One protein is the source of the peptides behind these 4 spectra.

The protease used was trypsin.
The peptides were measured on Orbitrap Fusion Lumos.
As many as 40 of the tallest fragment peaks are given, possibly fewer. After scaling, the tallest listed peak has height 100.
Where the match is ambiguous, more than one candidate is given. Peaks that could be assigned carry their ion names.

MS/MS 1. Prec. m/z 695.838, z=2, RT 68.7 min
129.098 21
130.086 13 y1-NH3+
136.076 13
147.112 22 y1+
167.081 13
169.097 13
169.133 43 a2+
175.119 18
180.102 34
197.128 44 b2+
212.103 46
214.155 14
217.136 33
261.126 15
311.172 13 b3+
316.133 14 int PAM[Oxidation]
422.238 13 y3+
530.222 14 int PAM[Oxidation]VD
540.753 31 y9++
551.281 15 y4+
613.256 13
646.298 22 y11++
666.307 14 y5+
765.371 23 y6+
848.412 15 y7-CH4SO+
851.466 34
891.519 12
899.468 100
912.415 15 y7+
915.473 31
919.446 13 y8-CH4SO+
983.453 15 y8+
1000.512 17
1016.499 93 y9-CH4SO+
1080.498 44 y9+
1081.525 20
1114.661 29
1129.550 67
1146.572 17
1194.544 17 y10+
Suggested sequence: VPNPAM[Oxidation]VDEFQK
Reliability: 99%

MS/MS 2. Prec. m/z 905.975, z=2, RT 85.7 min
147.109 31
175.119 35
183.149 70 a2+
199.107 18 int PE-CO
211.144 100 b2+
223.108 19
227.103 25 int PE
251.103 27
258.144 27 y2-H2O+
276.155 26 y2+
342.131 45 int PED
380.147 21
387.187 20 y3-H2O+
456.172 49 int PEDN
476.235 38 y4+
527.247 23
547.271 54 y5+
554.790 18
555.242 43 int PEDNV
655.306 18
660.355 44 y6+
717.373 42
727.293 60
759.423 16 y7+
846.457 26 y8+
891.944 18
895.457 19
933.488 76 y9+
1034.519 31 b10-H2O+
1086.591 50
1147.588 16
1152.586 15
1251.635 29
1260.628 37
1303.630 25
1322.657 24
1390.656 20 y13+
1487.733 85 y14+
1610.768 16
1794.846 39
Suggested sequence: IPLPEDNVSSVIAAEEK
Reliability: 99%

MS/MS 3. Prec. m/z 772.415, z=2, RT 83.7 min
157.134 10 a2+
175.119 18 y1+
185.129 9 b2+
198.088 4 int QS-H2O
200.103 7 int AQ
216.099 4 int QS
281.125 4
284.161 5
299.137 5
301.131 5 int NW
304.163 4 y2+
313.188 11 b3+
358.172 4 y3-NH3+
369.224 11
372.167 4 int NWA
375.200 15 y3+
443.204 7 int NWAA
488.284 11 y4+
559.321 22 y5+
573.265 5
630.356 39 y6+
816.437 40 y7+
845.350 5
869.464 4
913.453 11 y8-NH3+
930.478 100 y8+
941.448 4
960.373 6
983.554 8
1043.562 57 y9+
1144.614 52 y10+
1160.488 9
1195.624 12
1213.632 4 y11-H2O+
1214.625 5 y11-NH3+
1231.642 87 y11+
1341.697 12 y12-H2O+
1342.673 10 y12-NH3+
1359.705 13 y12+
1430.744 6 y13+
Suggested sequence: LAQSTINWAAIAER
Reliability: 99%

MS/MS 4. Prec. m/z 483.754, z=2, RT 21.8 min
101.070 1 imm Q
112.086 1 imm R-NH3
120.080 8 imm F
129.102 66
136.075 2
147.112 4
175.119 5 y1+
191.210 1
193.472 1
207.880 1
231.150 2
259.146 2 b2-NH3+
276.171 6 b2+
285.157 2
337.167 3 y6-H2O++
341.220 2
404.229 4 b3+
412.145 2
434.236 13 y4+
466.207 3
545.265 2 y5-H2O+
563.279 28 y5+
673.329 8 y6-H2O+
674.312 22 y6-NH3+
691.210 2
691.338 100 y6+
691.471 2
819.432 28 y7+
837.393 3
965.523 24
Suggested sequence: FKQESTAR
Reliability: 99%

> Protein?
Uncharacterized protein (g.10978, A0A1B6GWP5, Cuerna arida).

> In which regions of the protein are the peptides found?
LAQSTINWAAIAER (6-19), VPNPAMVDEFQK (61-72), IPLPEDNVSSVIAAEEK (79-95), FKQESTAR (104-111).

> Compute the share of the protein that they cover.
51 out of 164 residues (31%).